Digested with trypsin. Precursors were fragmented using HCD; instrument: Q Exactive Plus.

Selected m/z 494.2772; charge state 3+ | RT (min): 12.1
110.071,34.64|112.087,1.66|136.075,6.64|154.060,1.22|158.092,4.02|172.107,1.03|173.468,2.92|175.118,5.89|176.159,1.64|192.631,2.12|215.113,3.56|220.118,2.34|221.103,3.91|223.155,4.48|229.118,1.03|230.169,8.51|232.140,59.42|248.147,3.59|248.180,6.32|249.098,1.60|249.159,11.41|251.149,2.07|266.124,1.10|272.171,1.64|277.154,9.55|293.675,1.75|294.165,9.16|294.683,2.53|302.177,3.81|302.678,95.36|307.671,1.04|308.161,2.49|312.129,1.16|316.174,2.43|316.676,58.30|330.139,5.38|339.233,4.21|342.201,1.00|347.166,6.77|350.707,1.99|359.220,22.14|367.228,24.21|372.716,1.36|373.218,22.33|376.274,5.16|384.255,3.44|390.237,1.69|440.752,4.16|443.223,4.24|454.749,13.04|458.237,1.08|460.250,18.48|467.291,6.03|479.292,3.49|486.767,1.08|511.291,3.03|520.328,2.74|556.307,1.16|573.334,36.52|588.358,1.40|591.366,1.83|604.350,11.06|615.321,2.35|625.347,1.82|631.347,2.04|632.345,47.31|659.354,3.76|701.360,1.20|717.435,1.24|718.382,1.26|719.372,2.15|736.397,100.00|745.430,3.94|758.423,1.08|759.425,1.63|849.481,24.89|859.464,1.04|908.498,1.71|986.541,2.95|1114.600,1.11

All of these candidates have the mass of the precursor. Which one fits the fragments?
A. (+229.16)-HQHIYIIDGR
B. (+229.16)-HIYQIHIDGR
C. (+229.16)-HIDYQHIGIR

A
Matched b and y ions: 19 for A, 8 for B and 3 for C.

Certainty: 99%
Assigned peaks: imm. H (110.071); imm. R-17 (112.087); imm. Y (136.075); y1-17 (158.092); y1 (175.118); y2-17 (215.113); int HI-28 (223.155); int ID (229.118); cleaved tag (230.169); y2 (232.140); b2^2 (248.147); int IY-28 (249.159); int HI (251.149); int QH (266.124); int IY (277.154); b3-18^2 (307.671); b3-17^2 (308.161); b3^2 (316.676); y3-17 (330.139); a1 (339.233); int IID (342.201); y3 (347.166); b1 (367.228); b4^2 (373.218); int IYI (390.237); y4-17 (443.223); b5^2 (454.749); y4 (460.250); a2 (467.291); b6^2 (511.291); y5-17 (556.307); y5 (573.334); a3 (604.350); b3-17 (615.321); b8^2 (625.347); b3 (632.345); a4 (717.435); y6-18 (718.382); y6-17 (719.372); y6 (736.397); b4 (745.430); y7 (849.481); b5 (908.498); y8 (986.541); y9 (1114.600)